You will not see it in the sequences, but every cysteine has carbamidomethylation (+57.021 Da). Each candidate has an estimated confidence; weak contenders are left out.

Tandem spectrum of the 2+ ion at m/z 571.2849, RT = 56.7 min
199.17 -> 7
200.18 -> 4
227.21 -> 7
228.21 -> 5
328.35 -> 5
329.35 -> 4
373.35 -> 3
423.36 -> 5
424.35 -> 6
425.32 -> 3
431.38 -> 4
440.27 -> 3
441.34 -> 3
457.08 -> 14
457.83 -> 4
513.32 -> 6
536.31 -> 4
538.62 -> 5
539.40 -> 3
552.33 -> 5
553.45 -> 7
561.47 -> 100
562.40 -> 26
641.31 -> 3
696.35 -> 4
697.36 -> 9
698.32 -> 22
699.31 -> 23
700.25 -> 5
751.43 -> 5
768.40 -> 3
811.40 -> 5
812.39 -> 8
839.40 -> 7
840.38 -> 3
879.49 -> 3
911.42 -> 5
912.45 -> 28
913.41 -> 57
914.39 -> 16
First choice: FDQNTYVVR
Reliability: 0.90
Mods: none | Error: -1.0 ppm | Bonds covered: 3 of 8 | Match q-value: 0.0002 | Neutral mass: 1140.555 Da
Fragment annotation:
y3: 373.35
y7 2+: 440.27
y4: 536.31
y7: 879.49

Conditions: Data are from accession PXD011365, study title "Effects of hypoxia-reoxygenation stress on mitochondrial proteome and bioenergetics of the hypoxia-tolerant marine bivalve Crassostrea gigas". Sample from Magallana gigas. Sample details: material: gill mitochondria; extract: phosphoprotein-enriched mitochondrial proteins. Peptides were generated by digestion with trypsin. Ions fragmented via CID. MS2 resolution: low (0.5 m/z tolerance).